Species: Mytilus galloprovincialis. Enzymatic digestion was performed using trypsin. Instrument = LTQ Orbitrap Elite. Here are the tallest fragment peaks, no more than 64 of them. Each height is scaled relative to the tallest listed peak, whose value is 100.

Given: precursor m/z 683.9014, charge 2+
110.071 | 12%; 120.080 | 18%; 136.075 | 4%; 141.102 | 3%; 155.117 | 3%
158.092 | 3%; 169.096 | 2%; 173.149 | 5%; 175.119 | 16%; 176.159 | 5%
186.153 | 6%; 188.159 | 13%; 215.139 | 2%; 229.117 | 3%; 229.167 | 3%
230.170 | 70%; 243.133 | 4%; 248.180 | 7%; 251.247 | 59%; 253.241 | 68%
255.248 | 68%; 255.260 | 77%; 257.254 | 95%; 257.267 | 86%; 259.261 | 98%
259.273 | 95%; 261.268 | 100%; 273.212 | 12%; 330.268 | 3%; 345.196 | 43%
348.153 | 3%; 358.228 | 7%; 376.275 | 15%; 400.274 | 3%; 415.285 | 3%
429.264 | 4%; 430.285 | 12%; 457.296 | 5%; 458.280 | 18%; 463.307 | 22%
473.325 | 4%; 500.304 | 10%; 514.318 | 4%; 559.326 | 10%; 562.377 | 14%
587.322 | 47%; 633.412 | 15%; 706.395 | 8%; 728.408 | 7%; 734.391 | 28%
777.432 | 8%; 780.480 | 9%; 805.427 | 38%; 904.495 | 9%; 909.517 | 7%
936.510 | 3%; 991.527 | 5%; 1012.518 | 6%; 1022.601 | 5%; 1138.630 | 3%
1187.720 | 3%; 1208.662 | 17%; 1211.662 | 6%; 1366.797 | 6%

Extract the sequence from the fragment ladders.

The precursor's neutral mass is 1365.788 Da, given m/z 683.9014 and charge 2+.

y-ion ladder, read starting at the C-terminus, from H2O plus a proton (19.018):
y1 376.275: +357.257 = K(+229.16)
y2 463.307: +87.032 = S
y3 562.377: +99.070 = V
y4 633.412: +71.035 = A
y5 780.480: +147.068 = F
y6 909.517: +129.037 = E
y7 1022.601: +113.084 = L/I
From the final y ion to the full peptide (MH+): 344.19 = D with the terminal +229.16

Reading the b ions from the N-terminus, with a proton (1.007) as the start:
b1 345.196: +344.189 = D with the terminal +229.16
b2 458.280: +113.084 = L/I
b3 587.322: +129.042 = E
b4 734.391: +147.069 = F
b5 805.427: +71.036 = A
b6 904.495: +99.068 = V
b7 991.527: +87.032 = S
Between the last b ion and the whole peptide (MH+ - H2O): 357.26 = K(+229.16)

The peptide matched here is [TMT6plex]-DLEFAVSK[TMT6plex]; its mass is calculated as 1365.791 Da. Telling L from I takes more than these masses.

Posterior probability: 0.99
Ion assignments: 120.080 Imm-F; 230.170 whole tag; 345.196 b(1); 348.153 EFA internal; 376.275 y(1); 430.285 a(2); 458.280 b(2); 463.307 y(2); 559.326 a(3); 562.377 y(3); 587.322 b(3); 633.412 y(4); 706.395 a(4); 734.391 b(4); 777.432 a(5); 780.480 y(5); 805.427 b(5); 904.495 b(6); 909.517 y(6); 991.527 b(7); 1022.601 y(7); 1366.797 precursor